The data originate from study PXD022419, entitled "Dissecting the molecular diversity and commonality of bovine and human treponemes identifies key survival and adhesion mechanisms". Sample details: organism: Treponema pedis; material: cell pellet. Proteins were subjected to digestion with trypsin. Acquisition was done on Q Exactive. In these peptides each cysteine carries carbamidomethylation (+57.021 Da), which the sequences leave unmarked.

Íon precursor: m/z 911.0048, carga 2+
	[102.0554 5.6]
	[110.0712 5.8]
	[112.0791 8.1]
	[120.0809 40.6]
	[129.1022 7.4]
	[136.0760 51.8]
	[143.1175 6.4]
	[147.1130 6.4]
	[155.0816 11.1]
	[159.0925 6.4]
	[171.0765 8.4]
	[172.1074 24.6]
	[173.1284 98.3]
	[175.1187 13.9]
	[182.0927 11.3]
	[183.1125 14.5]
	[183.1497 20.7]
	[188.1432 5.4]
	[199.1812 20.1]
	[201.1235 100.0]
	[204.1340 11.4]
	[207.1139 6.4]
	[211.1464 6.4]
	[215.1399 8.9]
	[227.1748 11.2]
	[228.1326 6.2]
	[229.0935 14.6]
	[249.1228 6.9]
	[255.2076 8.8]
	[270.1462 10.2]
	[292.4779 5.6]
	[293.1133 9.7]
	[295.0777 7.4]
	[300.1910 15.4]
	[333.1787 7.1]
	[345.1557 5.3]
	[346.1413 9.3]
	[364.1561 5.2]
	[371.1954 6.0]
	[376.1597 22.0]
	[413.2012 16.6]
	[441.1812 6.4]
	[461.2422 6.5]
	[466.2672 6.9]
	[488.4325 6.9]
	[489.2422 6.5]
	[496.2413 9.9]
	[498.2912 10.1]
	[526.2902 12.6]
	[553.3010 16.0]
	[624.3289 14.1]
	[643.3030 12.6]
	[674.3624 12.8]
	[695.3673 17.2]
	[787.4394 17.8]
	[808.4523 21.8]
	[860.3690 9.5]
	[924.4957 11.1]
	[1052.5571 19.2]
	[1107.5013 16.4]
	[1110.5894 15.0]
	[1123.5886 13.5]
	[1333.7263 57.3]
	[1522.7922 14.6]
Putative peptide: SIVTSPLSDLIAASYGVK
Match confidence: 0.99
Modified residues: none
Formula: C82H137N19O27
Calculated monoisotopic mass: 1819.9931 Da
Mass error: +1.1 ppm
Precursor neutral mass: 1819.995 Da
Residues the ladder does not order: S1-I2, T4-S5, P6-L7, S8-L10, Y15-V17
Fragment assignments:
	[102.0554 5.6] (n/a)
	[110.0712 5.8] (n/a)
	[112.0791 8.1] (n/a)
	[120.0809 40.6] (n/a)
	[129.1022 7.4] (y1-18)
	[136.0760 51.8] (imm(Y))
	[143.1175 6.4] (n/a)
	[147.1130 6.4] (y1)
	[155.0816 11.1] (n/a)
	[159.0925 6.4] (n/a)
	[171.0765 8.4] (n/a)
	[172.1074 24.6] (n/a)
	[173.1284 98.3] (a2)
	[175.1187 13.9] (n/a)
	[182.0927 11.3] (n/a)
	[183.1125 14.5] (b2-18)
	[183.1497 20.7] (n/a)
	[188.1432 5.4] (n/a)
	[199.1812 20.1] (internal LI-28)
	[201.1235 100.0] (b2)
	[204.1340 11.4] (n/a)
	[207.1139 6.4] (n/a)
	[211.1464 6.4] (n/a)
	[215.1399 8.9] (n/a)
	[227.1748 11.2] (internal LI)
	[228.1326 6.2] (n/a)
	[229.0935 14.6] (n/a)
	[249.1228 6.9] (n/a)
	[255.2076 8.8] (n/a)
	[270.1462 10.2] (n/a)
	[292.4779 5.6] (n/a)
	[293.1133 9.7] (n/a)
	[295.0777 7.4] (n/a)
	[300.1910 15.4] (b3)
	[333.1787 7.1] (n/a)
	[345.1557 5.3] (n/a)
	[346.1413 9.3] (n/a)
	[364.1561 5.2] (n/a)
	[371.1954 6.0] (n/a)
	[376.1597 22.0] (n/a)
	[413.2012 16.6] (internal PLSD)
	[441.1812 6.4] (n/a)
	[461.2422 6.5] (n/a)
	[466.2672 6.9] (y4)
	[488.4325 6.9] (n/a)
	[489.2422 6.5] (n/a)
	[496.2413 9.9] (n/a)
	[498.2912 10.1] (n/a)
	[526.2902 12.6] (n/a)
	[553.3010 16.0] (y5)
	[624.3289 14.1] (y6)
	[643.3030 12.6] (n/a)
	[674.3624 12.8] (n/a)
	[695.3673 17.2] (y7)
	[787.4394 17.8] (n/a)
	[808.4523 21.8] (y8)
	[860.3690 9.5] (n/a)
	[924.4957 11.1] (n/a)
	[1052.5571 19.2] (n/a)
	[1107.5013 16.4] (n/a)
	[1110.5894 15.0] (n/a)
	[1123.5886 13.5] (y11)
	[1333.7263 57.3] (y13)
	[1522.7922 14.6] (n/a)